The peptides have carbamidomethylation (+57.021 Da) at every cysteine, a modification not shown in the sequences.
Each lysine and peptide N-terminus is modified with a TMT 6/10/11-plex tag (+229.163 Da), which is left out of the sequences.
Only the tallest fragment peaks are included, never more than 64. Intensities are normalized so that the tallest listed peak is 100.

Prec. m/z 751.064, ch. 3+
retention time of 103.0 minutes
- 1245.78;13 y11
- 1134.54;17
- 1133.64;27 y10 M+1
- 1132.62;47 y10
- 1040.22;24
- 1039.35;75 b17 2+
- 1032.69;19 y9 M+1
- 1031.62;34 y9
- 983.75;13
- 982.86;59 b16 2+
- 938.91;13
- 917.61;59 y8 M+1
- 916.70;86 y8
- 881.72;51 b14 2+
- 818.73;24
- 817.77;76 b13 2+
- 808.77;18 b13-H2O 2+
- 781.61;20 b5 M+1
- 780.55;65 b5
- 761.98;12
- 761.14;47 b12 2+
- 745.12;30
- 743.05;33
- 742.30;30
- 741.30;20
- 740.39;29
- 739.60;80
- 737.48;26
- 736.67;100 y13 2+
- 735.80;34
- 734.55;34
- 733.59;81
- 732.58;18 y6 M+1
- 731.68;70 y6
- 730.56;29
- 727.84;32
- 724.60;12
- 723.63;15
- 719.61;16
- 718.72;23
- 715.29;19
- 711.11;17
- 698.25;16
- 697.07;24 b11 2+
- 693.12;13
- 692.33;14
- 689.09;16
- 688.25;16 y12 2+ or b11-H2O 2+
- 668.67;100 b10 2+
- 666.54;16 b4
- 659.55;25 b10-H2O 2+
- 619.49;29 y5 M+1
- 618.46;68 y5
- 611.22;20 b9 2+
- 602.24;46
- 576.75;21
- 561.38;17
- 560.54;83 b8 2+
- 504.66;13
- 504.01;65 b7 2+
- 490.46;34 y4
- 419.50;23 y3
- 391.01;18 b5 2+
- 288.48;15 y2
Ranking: {"IHN(deam)ANPELTDGQIQAMLR": "60%", "IHNAN(deam)PELTDGQIQAMLR": "35%"}
The site of the modification is ambiguous.
From protein: Acetyl-CoA carboxylase 1 (Acaca, Q5SWU9) | Measured neutral mass: 2250.170 Da

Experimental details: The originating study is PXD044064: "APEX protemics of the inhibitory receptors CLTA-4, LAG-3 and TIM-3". Species: Mus musculus. Experimental condition: strain: CL4 TCR transgenic BALB/c; material: CD8+ cytotoxic T cells; medium: IL-2 medium; extract: streptavidin pull-down of APEX2 biotinylated proteins. Digested with trypsin. Spectra were acquired by CID fragmentation; the instrument was Orbitrap Fusion. The fragment scans are low resolution (about ±0.5 m/z).